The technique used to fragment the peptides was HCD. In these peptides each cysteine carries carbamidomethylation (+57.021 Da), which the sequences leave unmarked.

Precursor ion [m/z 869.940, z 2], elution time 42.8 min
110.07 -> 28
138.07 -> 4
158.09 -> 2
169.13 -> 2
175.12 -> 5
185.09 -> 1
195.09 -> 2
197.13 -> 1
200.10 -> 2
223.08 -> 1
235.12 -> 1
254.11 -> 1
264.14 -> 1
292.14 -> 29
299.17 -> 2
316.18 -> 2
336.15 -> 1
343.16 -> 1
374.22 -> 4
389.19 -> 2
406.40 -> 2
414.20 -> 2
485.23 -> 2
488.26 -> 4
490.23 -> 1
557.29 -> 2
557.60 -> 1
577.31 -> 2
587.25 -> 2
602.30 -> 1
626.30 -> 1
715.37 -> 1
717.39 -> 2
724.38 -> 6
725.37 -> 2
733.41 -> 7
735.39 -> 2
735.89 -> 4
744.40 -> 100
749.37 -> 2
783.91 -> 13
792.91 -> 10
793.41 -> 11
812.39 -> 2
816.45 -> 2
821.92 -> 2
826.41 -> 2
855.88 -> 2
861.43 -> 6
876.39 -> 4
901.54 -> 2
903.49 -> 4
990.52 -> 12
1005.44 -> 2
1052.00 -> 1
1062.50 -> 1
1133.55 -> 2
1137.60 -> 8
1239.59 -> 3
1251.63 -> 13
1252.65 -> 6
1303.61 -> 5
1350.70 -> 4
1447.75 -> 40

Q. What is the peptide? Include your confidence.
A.
- PGHPVNFSSVTLEQAR, probability 90%

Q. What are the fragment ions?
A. imm(H) = 110.07; y1-NH3 = 158.09; int. PV-CO = 169.13; y1 = 175.12; int. GH = 195.09; int. PV = 197.13; int. QA = 200.10; int. HP = 235.12; a3 = 264.14; b3 = 292.14; y3 = 374.22; b4 = 389.19; b5 = 488.26; b6 = 602.30; y13-H2O++ = 715.37; y6 = 717.39; y13++ = 724.38; b7 = 749.37; y14-H2O++ = 783.91; y14++ = 792.91; y14++ isotope = 793.41; y7 = 816.45; parent-NH3++ = 861.43; y8 = 903.49; y9 = 990.52; y10 = 1137.60; y11 = 1251.63; y12 = 1350.70; y13 = 1447.75